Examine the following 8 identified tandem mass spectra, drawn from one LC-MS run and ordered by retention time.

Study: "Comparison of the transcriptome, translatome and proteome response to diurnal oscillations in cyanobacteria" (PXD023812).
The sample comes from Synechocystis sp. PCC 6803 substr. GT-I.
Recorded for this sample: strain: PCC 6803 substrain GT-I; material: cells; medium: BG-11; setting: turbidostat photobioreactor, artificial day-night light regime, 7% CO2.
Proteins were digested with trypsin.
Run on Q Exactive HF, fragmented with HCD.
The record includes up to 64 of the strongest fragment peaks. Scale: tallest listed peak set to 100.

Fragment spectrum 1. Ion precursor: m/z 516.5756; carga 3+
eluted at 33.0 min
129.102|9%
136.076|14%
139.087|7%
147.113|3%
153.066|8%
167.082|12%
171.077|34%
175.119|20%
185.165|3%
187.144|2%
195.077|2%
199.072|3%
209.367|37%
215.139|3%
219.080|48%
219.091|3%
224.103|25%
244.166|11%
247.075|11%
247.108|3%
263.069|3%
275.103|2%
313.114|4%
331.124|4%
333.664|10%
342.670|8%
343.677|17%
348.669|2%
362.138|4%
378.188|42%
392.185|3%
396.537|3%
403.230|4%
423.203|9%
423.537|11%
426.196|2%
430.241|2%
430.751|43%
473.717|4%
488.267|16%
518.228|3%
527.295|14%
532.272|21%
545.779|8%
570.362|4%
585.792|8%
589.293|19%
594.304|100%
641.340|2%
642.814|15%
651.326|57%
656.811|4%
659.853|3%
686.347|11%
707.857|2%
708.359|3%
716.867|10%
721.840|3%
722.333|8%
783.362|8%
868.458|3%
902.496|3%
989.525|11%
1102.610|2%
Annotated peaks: y10²⁺ 594.304, y11²⁺ 651.326, a2 219.080, y7²⁺ 430.751, y1 175.119, y8²⁺ 488.267, y11-NH3²⁺ 642.814, b2 247.075, y10-NH3²⁺ 585.792, y9²⁺ 545.779, y10³⁺ 396.537
Top candidate: DMNPDDLRVETSR
Conf.: high, 99%
From protein: Slr0765 protein (slr0765, Q55987); Residues: 116-128

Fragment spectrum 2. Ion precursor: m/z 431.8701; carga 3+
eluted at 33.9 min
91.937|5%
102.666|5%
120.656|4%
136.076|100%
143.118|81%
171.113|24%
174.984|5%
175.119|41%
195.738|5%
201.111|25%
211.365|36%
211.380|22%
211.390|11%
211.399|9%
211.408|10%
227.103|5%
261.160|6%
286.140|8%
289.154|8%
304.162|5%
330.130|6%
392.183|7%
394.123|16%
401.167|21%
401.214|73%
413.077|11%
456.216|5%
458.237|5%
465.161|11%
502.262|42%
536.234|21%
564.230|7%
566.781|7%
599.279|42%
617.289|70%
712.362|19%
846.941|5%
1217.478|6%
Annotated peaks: Imm-Y 136.076, a2 143.118, y3 401.214, y5 617.289, y5-H2O 599.279, y4 502.262, y1 175.119, y3²⁺ 201.111, b2 171.113, b4 401.167, a5 536.234, y6-H2O 712.362, internal-DDY 394.123, b3 286.140, b5 564.230, internal-DYI 392.183, internal-VDD 330.130, y2 304.162, internal-PE 227.103
Top candidate: AVDDYIDTPER
Conf.: high, 99%
From protein: Elongation factor Tu (tuf, P74227); Residues: 195-205

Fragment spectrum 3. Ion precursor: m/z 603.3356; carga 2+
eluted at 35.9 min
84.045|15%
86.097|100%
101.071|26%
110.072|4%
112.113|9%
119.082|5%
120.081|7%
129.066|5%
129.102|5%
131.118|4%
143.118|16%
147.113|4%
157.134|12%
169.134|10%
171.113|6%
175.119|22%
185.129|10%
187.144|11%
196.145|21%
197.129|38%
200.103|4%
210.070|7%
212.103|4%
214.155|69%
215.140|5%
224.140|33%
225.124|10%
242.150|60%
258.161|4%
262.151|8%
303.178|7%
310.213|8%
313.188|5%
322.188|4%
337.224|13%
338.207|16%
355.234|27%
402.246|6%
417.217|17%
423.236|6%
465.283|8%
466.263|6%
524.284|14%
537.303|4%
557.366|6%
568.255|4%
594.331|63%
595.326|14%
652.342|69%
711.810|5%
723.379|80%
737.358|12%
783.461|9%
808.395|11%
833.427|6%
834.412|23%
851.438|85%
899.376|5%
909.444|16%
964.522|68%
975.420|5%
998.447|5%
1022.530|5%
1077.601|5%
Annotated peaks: Imm-L/I 86.097, y8 851.438, y7 723.379, a2 214.155, y6 652.342, y9 964.522, precursor-H2O²⁺ 594.331, b2 242.150, b2-H2O 224.140, b3 355.234, a1 101.071, y8-NH3 834.412, y1 175.119, y8-H2O²⁺ 417.217, b3-NH3 338.207, Imm-Q-NH3 84.045, y5 595.326, y4 524.284, b3-H2O 337.224, b2-NH3 225.124, b4-H2O 465.283, Imm-F 120.081, y3 423.236, y8-H2O 833.427, b4-NH3 466.263, y10 1077.601, internal-AG 129.066, internal-IQA 313.188, internal-QA 200.103, y2 322.188, b5-NH3 537.303
Top candidate: QLIQAGATTFR
Conf.: high, 99%
From protein: Pyruvate kinase 2 (pyk2, P73534); Residues: 28-38

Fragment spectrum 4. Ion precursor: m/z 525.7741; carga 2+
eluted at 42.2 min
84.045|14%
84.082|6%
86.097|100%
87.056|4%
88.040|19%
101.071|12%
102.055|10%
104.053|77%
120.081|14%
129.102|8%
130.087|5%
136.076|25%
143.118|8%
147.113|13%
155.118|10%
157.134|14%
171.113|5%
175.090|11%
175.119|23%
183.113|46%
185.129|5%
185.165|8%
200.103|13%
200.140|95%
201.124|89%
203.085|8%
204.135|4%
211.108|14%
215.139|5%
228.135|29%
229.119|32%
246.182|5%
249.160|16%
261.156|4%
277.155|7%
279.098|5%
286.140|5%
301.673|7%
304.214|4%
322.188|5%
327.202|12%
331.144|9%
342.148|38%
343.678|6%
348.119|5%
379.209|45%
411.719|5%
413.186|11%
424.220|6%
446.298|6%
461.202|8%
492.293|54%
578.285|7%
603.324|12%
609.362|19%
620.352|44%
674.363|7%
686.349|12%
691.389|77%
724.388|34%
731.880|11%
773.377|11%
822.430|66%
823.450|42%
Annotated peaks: Imm-L/I 86.097, a2 201.124, Imm-M 104.053, y6 691.389, y7 822.430, y4 492.293, y3 379.209, y5 620.352, b3-H2O 342.148, b2 229.119, y1 175.119, Imm-F 120.081, b2-H2O 211.108, Imm-E-H2O 84.045, internal-AQ 200.103, Imm-Q 101.071, y5-NH3 603.324, b4-H2O 413.186, internal-MA-CO 175.090, a1 102.055, internal-MAQ 331.144, internal-LG-CO 143.118, internal-MA 203.085, y6-NH3 674.363, internal-LG 171.113, y2 322.188, y7²⁺ 411.719
Top candidate: EVMAQLGFR
Conf.: high, 99%
From protein: Ferredoxin-dependent glutamate synthase 1 (gltB, P55037); Residues: 1196-1204

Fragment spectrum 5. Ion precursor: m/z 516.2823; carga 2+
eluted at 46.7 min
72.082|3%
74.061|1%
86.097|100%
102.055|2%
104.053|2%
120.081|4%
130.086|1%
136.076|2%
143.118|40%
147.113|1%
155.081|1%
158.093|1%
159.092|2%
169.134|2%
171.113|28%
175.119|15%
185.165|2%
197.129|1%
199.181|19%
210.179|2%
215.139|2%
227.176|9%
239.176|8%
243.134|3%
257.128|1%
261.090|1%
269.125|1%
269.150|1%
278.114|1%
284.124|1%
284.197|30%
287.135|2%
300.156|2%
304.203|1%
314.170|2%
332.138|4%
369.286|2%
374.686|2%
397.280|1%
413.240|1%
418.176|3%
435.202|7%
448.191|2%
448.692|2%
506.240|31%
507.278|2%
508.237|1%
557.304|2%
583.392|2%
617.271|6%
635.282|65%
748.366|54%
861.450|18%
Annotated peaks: Imm-L/I 86.097, y5 635.282, y6 748.366, a2 143.118, y4 506.240, b3 284.197, b2 171.113, internal-LL-CO 199.181, y7 861.450, y1 175.119, internal-LL 227.176, y3 435.202, y5-H2O 617.271, y3-NH3 418.176, internal-LE 243.134, internal-LE-CO 215.139, y2-NH3 287.135, Imm-M 104.053, a4 369.286, precursor-H2O²⁺ 507.278, internal-LEA 314.170, Imm-E 102.055, y6²⁺ 374.686, y1-NH3 158.093, b4 397.280, internal-ME 261.090
Top candidate: GLLLEAMER
Conf.: high, 99%
From protein: Sll1628 protein (sll1628, P73719); Residues: 341-349

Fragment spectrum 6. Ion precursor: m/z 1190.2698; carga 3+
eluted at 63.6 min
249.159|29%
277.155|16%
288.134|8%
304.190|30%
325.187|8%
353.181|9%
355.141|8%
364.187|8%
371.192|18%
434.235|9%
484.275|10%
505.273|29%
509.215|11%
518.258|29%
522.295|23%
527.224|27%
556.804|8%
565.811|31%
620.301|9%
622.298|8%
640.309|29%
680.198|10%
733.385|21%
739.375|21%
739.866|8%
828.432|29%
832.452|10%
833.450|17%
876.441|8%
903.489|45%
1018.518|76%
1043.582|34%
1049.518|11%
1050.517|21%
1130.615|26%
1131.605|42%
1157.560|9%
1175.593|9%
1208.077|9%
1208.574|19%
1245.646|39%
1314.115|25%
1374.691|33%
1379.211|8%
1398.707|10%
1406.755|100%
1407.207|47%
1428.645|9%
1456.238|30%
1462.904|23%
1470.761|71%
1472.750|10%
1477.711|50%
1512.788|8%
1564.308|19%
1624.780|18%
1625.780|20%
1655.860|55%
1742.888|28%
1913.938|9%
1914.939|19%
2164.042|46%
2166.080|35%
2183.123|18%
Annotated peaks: y10 1018.518, y16 1655.860, y9 903.489, y11 1131.605, y12 1245.646, y21-NH3 2166.080, y13 1374.691, y28²⁺ 1456.238, y16²⁺ 828.432, y5 505.273, b6-H2O 640.309, y17 1742.888, b5-H2O 527.224, y7 733.385, b7-H2O 739.375, b18+i 1914.939, y21 2183.123, y8 832.452, y6 620.301, y4 434.235, b18 1913.938, b3-H2O 355.141, a2 288.134, y29²⁺ 1512.788
Top candidate: EWGATIVGGNIC[Carbamidomethyl]KPETLSPALENIDAVIDASTAR
Conf.: fairly high, 90%
From protein: Photosystem II assembly factor Ycf39 (ycf39, P74429); Residues: 42-75

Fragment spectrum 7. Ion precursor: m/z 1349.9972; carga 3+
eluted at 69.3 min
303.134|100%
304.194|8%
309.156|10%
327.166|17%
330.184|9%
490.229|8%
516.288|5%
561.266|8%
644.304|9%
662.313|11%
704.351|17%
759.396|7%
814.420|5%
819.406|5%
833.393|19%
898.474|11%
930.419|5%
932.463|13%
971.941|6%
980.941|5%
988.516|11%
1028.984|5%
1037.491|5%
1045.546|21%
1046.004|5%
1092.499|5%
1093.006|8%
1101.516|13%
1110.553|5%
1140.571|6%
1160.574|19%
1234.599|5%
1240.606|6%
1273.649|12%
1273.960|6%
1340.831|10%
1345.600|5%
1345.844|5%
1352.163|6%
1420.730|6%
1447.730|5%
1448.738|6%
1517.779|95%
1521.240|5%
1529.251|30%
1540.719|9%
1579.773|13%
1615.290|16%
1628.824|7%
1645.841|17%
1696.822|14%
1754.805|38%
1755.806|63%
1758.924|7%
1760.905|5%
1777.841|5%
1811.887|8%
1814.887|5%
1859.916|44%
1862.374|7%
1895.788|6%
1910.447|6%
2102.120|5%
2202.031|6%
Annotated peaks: y13 1517.779, y33²⁺ 1859.916, y27²⁺ 1529.251, y9 1045.546, y10 1160.574, y7 833.393, y14 1645.841, internal-PTQ 327.166, y6 704.351, y29²⁺ 1615.290, y30²⁺ 1696.822, y28²⁺ 1579.773, y8 932.463, y11 1273.649, internal-PTQYAT 662.313, internal-PTQ-H2O 309.156, b3 330.184, internal-PTQYA 561.266, internal-PTQY 490.229, y13²⁺ 759.396, y14-NH3 1628.824, y15 1758.924, y12 1420.730, y23²⁺ 1352.163, b7 819.406, y14-H2O²⁺ 814.420, y4 516.288
Top candidate: MVVPTQYATPAADRGNC[Carbamidomethyl]DLQTLQPFLDLVEGMNVQR
Conf.: fairly high, 90%
From protein: Slr2005 protein (slr2005, P73222); Residues: 196-231

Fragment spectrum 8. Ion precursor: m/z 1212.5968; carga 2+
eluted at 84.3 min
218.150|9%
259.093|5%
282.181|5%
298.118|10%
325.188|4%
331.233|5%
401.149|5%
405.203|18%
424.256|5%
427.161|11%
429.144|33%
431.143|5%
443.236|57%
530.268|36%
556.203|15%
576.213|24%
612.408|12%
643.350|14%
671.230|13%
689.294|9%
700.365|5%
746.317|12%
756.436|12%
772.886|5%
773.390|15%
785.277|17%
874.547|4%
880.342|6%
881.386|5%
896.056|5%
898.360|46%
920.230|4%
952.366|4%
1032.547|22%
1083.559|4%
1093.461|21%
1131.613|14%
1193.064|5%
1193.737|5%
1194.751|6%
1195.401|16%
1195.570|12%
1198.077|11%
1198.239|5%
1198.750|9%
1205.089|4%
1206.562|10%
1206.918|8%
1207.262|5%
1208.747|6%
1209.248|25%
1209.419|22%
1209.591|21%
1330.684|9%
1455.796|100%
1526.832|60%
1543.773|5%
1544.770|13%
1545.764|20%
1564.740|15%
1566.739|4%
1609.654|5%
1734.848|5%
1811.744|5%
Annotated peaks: y13 1455.796, y14 1526.832, y4 443.236, b7 898.360, y5 530.268, y9 1032.547, b6 785.277, b4 556.203, y10 1131.613, y6 643.350, b5 671.230, y7 756.436, b3 427.161, b2 298.118, b7-H2O 880.342, internal-PQVVFE 700.365, internal-PQVV 424.256, internal-IAP 282.181, internal-EE 259.093, b8-NH3 952.366, internal-PQV 325.188
Top candidate: [Gln->pyro-Glu]-QWEEDNIAPQVVFEILSPGNR
Conf.: high, 99%
From protein: Sll1461 protein (sll1461, P73439); Residues: 85-105